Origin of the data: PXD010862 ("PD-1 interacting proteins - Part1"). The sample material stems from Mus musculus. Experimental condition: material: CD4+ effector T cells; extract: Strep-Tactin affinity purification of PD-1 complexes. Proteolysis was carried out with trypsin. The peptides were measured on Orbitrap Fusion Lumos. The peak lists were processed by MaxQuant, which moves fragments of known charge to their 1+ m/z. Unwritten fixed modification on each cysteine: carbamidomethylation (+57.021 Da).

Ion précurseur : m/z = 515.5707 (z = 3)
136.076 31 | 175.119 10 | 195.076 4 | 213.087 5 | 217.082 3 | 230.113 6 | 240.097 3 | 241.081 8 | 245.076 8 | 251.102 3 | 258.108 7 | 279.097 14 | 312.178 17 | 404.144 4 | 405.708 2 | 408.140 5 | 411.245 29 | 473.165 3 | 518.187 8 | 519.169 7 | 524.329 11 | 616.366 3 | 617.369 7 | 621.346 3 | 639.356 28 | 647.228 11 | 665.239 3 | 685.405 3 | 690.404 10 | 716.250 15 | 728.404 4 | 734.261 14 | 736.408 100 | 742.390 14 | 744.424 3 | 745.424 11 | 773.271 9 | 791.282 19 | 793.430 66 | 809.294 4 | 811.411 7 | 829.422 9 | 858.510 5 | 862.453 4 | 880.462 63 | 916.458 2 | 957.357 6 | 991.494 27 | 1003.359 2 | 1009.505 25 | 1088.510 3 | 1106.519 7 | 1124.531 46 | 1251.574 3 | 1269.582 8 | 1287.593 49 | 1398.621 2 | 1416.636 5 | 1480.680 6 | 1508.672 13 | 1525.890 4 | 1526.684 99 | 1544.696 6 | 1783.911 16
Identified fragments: 175.119: y1, 312.178: y2, 411.245: y3, 524.329: y4, 639.356: y5, 736.408: y6, 793.430: y7, 880.462: y8, 1009.505: y9, 1124.531: y10, 1287.593: y11, 1416.636: y12, 258.108: b2, 665.239: b5, 809.294: b7, 621.346: y5-H2O, 862.453: y8-H2O, 991.494: y9-H2O, 1106.519: y10-H2O, 1269.582: y11-H2O, 1398.621: y12-H2O, 240.097: b2-H2O, 241.081: b2-NH3, 404.144: b3-NH3, 518.187: b4-H2O, 519.169: b4-NH3, 647.228: b5-H2O, 734.261: b6-H2O, 791.282: b7-H2O, 1003.359: b9-H2O, 230.113: a2, 1544.696: parent, 195.076: internal-PS(+27.99)-H2O, 213.087: internal-PS(+27.99), 217.082: internal-ES, 245.076: internal-DE, 251.102: internal-YD-CO, 279.097: internal-YD, 408.140: internal-EYD, 136.076: Imm-Y
Sequence: QEYDESGPS(+27.99)IVHR
Chance of being right: 90%
Next best: none
PTMs: formylation on S9 | Formula: C65H97N19O25 | Mass error: -0.0 ppm | Share of listed intensity explained: 72% | Order not shown by the fragments: none